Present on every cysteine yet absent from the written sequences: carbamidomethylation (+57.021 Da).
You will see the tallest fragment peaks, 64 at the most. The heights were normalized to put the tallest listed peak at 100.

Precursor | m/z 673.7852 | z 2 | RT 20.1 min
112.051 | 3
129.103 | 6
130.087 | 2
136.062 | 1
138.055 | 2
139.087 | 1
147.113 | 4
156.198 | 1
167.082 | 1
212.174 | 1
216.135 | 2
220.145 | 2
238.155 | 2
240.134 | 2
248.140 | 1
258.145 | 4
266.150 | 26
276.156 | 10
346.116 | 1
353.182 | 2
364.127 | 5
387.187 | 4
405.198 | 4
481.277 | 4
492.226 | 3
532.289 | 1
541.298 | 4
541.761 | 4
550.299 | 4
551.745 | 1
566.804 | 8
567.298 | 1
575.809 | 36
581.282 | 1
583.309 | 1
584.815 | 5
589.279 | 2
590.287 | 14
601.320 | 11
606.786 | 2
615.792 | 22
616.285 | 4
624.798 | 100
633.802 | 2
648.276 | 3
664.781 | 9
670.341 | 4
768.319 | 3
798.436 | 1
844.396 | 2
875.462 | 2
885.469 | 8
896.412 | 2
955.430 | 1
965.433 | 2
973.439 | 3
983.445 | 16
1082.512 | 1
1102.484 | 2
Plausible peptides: {"S(+79.97)PVSKS(+79.97)PVEEK": "near certain"}
Theoretical neutral mass: 1345.5568 Da; Precursor error: -0.7 ppm; Intensity explained: 72%; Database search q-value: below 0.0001; Protein: Neurofilament medium polypeptide (NEFM, P07197); Location: 667-677; Observed mass: 1345.556 Da
Annotation:
147.113  y1
276.156  y2
405.198  y3
601.320  y5
768.319  y6
896.412  y7
983.445  y8
492.226  y8^2+
1082.512  y9
541.761  y9^2+
590.287  y10^2+
364.127  b3
129.103  y1-18
130.087  y1-17
258.145  y2-18
387.187  y3-18
583.309  y5-18
670.341  y6-98
798.436  y7-98
885.469  y8-98
965.433  y8-18
541.298  y10-98^2+
581.282  y10-18^2+
167.082  b2-98
266.150  b3-98
346.116  b3-18
353.182  b4-98
481.277  b5-98
648.276  b6-98
844.396  b8-98
973.439  b9-98
1102.484  b10-98
551.745  b10-98^2+
624.798  prec-98^2+
664.781  prec-18^2+
216.135  int. SK

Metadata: In terms of species, the sample is from Homo sapiens. Recorded for this sample: material: brain tissue, entorhinal cortex; clinical group: Alzheimer's disease (Braak stage III-IV); extract: Fe(III)-IMAC phosphopeptide enrichment. Enzymatic digestion was performed using trypsin. Tandem mass spectra were obtained on Q Exactive HF by means of HCD fragmentation.